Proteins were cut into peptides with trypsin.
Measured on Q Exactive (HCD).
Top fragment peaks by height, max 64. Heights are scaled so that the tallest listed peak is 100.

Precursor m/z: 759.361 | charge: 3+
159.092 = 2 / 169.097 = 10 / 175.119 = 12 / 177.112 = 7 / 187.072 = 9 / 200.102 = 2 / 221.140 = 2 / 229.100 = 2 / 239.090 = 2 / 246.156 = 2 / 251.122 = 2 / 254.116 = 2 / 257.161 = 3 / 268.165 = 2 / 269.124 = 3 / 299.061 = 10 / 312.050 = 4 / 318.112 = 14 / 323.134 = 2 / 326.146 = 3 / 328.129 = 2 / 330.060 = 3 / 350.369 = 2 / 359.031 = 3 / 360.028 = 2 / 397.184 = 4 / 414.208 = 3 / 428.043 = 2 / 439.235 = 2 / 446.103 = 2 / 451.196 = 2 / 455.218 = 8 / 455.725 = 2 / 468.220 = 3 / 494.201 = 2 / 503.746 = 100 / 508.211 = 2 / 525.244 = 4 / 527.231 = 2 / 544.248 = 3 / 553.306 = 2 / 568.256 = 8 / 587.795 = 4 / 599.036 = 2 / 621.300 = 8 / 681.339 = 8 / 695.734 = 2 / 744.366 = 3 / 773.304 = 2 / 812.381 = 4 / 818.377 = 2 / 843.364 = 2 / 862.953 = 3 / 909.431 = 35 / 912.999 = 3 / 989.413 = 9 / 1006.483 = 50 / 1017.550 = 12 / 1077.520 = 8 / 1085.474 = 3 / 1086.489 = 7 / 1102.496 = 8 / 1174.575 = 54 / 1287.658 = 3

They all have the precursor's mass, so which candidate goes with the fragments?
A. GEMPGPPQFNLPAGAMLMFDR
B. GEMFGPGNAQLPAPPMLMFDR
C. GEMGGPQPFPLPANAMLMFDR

Selected: B, GEMFGPGNAQLPAPPMLMFDR. b and y ions matched in the spectrum: 6 for A, 16 for B and 6 for C.

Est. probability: 0.99
Annotation: PA internal at 169.097; y1 at 175.119; b2 at 187.072; AQ internal at 200.102; PM internal at 229.100; PGN internal at 269.124; b3 at 318.112; GPGN internal at 326.146; PPML internal at 439.235; y7^2 at 455.218; PGNAQ internal at 468.220; y8^2 at 503.746; y4 at 568.256; y10^2 at 587.795; y5 at 681.339; y6 at 812.381; y7 at 909.431; b10 at 989.413; y8 at 1006.483; y9 at 1077.520; b11-NH3 at 1085.474; b11 at 1102.496; y10 at 1174.575; y11 at 1287.658